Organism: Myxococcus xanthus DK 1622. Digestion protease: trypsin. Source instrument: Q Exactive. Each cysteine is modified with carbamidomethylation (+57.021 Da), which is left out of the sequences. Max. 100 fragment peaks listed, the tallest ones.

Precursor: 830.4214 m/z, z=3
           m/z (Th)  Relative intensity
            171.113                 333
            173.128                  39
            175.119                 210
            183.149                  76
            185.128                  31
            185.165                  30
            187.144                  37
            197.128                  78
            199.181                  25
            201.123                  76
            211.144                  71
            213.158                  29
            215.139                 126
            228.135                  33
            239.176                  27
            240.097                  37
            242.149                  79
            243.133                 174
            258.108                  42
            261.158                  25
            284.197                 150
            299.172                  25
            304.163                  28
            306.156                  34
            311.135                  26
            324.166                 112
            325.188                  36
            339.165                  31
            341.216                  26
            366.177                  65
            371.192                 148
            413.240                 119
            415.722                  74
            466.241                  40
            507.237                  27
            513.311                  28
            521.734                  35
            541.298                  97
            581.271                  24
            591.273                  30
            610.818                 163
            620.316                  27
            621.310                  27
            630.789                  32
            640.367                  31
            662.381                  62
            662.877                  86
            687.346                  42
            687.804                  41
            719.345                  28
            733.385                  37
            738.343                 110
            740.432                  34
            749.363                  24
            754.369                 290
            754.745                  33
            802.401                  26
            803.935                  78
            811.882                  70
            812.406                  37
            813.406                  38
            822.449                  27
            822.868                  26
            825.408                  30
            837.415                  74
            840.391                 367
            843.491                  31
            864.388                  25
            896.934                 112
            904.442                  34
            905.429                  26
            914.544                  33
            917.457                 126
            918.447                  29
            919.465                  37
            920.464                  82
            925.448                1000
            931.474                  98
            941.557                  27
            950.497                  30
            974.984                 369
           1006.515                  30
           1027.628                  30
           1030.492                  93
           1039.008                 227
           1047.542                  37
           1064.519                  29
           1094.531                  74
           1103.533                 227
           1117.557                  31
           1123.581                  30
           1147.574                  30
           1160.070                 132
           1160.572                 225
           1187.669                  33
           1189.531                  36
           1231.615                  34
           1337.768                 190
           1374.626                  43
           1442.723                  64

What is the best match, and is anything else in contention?
AVLEQVGLGDATDRFPAELSGGMR
ID confidence: 0.99
Also possible: -

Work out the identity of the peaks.
175.119 y1 +R, 306.156 y2 +M, 507.237 y5 +SGG, 620.316 y6 +L, 749.363 y7 +E, 917.457 y9 +PA, 1064.519 y10 +F, 610.818 y11^2 +R, 754.369 y14^2 +ATD, 811.882 y15^2 +D, 840.391 y16^2 +G, 896.934 y17^2 +L, 925.448 y18^2 +G, 974.984 y19^2 +V, 1039.008 y20^2 +Q, 1103.533 y21^2 +E, 1160.070 y22^2 +L, 171.113 b2 +AV, 284.197 b3 +L, 413.240 b4 +E, 541.298 b5 +Q, 640.367 b6 +V, 366.177 y7-H2O^2, 1030.492 y20-NH3^2, 1094.531 y21-H2O^2, 173.128 int(LS-CO), 185.165 int(VL-CO), 201.123 int(LS), 213.158 int(VL), 215.139 int(LE-CO), 228.135 int(QV), 240.097 int(EQ-H2O), 243.133 int(LE), 258.108 int(EQ), 371.192 int(LEQ), 1160.572 y22^2 iso1

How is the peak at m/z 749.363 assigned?
It is y7 at m/z 749.363: the last 7 residues (ELSGGMR), charge 1+.

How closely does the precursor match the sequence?
The mass error is +1.7 ppm, as the calculated m/z is 830.4200.

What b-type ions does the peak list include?
b2, b3, b4, b5 and b6.

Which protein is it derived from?
ABC transporter, ATP-binding protein (MXAN_2833, Q1D8H9), residues 135 to 158.